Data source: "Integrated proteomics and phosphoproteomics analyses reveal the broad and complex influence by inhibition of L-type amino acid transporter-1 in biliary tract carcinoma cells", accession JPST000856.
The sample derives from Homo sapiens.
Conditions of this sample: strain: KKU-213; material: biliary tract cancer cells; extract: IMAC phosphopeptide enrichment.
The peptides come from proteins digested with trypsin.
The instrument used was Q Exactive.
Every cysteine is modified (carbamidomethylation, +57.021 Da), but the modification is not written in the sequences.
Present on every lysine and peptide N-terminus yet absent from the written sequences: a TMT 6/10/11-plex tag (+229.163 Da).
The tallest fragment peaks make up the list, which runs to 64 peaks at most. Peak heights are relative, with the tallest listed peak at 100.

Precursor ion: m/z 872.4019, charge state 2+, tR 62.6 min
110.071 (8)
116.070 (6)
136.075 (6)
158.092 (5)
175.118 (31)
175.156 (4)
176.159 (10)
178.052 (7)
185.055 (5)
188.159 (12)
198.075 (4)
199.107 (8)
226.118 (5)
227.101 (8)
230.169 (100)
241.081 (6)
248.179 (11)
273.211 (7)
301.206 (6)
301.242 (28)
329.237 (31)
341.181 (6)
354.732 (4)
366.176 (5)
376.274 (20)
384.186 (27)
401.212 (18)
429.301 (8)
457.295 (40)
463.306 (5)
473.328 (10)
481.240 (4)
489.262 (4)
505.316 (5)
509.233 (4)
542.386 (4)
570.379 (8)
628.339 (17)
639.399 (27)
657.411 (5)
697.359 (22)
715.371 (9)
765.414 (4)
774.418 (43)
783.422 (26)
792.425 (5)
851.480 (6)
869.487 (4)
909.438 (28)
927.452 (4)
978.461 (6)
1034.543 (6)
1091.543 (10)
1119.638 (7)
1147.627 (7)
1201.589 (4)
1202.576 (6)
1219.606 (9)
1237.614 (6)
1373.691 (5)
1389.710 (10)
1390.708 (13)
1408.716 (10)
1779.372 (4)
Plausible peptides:
  VQIS[Phospho]PDS[Phospho]GGLPER 0.99
Mods: phosphorylation on S4 and phosphorylation on S7
Formula: C65[13C]4H117N18[15N]O29P2
Calculated mass: 1742.7844 Da
Precursor error: +2.8 ppm
Explained intensity: 51%
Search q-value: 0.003
From protein: Far upstream element-binding protein 2 (KHSRP, Q92945)
Location: 178-190
Neutral mass: 1742.789 Da
Stretches of unproven order: S4-S7, G8-L10, P11-E12
Interpreted peaks:
230.17 whole tag
457.30 b2+
329.24 b1+
175.12 y1+
301.24 a1+
909.44 y9-H3PO4+
639.40 b4-H3PO4+
384.19 y3-NH3+
697.36 y7-H3PO4+
401.21 y3+
628.34 y6+
570.38 b3+
429.30 a2+
851.48 b6-H3PO4+
158.09 y1-NH3+
542.39 a3+